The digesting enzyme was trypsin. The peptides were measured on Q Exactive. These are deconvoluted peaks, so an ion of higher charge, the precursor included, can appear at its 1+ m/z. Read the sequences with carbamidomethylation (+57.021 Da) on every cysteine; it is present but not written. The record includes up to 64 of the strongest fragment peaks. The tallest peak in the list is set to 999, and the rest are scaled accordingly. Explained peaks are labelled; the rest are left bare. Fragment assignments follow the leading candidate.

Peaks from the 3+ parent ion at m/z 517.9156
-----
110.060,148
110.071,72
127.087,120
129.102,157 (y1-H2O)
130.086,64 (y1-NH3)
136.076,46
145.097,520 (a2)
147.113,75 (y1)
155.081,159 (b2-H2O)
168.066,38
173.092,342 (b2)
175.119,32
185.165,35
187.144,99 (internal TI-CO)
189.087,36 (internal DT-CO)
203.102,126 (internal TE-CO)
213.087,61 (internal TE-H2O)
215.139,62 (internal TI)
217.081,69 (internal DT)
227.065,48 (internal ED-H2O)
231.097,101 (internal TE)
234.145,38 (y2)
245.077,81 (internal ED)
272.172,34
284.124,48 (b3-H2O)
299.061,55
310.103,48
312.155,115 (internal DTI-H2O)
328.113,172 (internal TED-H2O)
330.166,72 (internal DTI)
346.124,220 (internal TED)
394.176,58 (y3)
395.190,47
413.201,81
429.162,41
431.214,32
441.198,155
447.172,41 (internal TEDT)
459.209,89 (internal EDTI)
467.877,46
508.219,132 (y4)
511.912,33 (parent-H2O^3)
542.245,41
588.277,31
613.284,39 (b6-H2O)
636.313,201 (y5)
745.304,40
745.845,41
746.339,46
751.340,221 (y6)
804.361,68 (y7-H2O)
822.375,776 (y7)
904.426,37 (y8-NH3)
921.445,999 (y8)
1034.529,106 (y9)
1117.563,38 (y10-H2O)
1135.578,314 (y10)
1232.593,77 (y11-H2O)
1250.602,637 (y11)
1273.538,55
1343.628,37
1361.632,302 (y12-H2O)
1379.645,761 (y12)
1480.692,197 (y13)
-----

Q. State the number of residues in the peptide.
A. It contains 14 residues.

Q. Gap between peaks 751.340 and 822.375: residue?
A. Here the gap is 71.035, a match for alanine (A) with its residue mass of 71.037.

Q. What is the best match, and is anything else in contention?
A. ATEDTIVADKNCSK
Match probability: 0.99

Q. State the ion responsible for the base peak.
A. m/z 921.445 is assigned as y8, that is, the last 8 residues (VADKNCSK), charge 1+.

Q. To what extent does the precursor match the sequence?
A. The m/z should be 517.9155 in theory, so the error is +0.2 ppm.

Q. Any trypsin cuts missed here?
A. Yes, 1; the enzyme did not cut after K10.

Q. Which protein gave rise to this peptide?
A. Proteasome subunit beta (NEMVEDRAFT_v1g127396, A7SQB6), residues 36 to 49.